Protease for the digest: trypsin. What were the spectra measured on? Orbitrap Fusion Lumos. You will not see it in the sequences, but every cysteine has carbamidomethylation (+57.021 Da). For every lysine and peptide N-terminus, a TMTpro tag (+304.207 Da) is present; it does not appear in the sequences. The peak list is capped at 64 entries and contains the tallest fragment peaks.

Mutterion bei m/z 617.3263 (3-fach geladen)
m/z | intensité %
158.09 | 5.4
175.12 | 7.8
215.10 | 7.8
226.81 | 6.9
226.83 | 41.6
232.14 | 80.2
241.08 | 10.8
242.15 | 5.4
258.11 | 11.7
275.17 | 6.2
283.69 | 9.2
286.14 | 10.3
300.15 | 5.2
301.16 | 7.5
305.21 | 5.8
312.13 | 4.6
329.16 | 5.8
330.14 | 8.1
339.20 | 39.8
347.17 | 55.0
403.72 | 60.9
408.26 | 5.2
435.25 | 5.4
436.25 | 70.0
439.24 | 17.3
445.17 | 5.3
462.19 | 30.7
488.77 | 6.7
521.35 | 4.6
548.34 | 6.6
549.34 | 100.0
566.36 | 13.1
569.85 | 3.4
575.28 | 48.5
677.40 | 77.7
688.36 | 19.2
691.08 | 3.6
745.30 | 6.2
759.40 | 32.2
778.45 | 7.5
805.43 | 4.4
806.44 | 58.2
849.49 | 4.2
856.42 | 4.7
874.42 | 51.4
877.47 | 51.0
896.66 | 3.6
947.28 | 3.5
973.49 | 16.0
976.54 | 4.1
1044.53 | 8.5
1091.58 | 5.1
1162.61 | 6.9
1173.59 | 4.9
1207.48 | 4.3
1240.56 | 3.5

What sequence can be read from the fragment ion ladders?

At charge 3+, a precursor m/z of 617.3263 gives a neutral mass of 1848.957 Da.

y series from the C-terminal end, starting value H2O + H+ (19.018):
y1 175.12: +156.10 = R
y2 232.14: +57.02 = G
y3 347.17: +115.03 = a gap consistent with D
y4 462.19: +115.02 = D
y5 575.28: +113.09 = L/I
y6 688.36: +113.08 = L/I
y7 759.40: +71.04 = A
y8 874.42: +115.02 = D
y9 973.49: +99.07 = V
y10 1044.53: +71.04 = A
From the last y ion to the whole peptide (MH+): 805.43 = unidentified residues

b series, read from the N-terminus, beginning at a proton (1.007):
b1 436.25: +435.24 = M with the terminal +304.21
b2 549.34: +113.09 = L/I
b3 677.40: +128.06 = Q
b4 806.44: +129.04 = E
b5 877.47: +71.03 = A
b6 976.54: +99.07 = V
b7 1091.58: +115.04 = D
b8 1162.61: +71.03 = A

So far the sequence reads MLQEAVDALLD(115.03 Da)GR, with masses in place of the unread parts. L = Leu or Ile.

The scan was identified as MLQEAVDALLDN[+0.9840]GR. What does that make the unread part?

115.03 Da is N[+0.9840], whose residues add up to 115.027.
The peptide's calculated mass is 1848.958 Da.

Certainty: very high
Peak assignments: 175.12 -> y1, 232.14 -> y2, 347.17 -> y3, 462.19 -> y4, 575.28 -> y5, 688.36 -> y6, 759.40 -> y7, 874.42 -> y8, 973.49 -> y9, 1044.53 -> y10, 436.25 -> b1, 549.34 -> b2, 677.40 -> b3, 806.44 -> b4, 877.47 -> b5, 976.54 -> b6, 1091.58 -> b7, 1162.61 -> b8, 158.09 -> y1-NH3, 329.16 -> y3-H2O, 330.14 -> y3-NH3, 445.17 -> y4-NH3, 856.42 -> y8-H2O, 408.26 -> a1, 521.35 -> a2, 778.45 -> a4, 215.10 -> VD internal, 242.15 -> LQ internal, 258.11 -> QE internal, 286.14 -> AVD internal, 300.15 -> EAV internal, 305.21 -> whole tag